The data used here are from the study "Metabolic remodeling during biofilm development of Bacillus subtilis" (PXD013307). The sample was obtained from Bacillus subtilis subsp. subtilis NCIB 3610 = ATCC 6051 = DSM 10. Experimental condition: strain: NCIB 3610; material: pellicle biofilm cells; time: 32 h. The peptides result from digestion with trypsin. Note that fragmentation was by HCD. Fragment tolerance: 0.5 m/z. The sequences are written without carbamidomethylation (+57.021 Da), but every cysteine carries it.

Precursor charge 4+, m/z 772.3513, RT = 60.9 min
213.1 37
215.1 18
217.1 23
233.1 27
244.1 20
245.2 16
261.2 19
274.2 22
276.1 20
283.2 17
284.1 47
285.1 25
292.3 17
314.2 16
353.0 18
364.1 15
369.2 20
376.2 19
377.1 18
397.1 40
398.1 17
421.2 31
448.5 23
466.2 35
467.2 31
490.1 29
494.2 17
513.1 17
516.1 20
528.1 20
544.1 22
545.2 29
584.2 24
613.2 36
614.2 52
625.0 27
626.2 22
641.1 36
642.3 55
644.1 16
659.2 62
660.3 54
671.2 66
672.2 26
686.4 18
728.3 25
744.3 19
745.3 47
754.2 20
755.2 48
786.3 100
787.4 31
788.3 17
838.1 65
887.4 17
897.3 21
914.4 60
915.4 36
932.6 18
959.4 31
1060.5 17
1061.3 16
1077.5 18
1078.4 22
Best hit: LTCDLTADDLHDLYSEFYQDSYFVR
P(correct): 90%
Modifications: only the fixed ones | Intensity explained: 25% | Backbone bonds with an ion: 9 of 24 | From protein: N-acetyl-gamma-glutamyl-phosphate reductase (argC, P23715) | Order not shown by the fragments: L1-T2, C3-D4, L5-F17, V24-R25
Ion assignments: 786.3 -> y6 | 671.2 -> y5 | 914.4 -> y7 | 915.4 -> y7 M+1 | 787.4 -> y6 M+1 | 421.2 -> y3 | 490.1 -> b4 | 672.2 -> y5 M+1 | 584.2 -> y4 | 274.2 -> y2 | 1077.5 -> y8 | 215.1 -> b2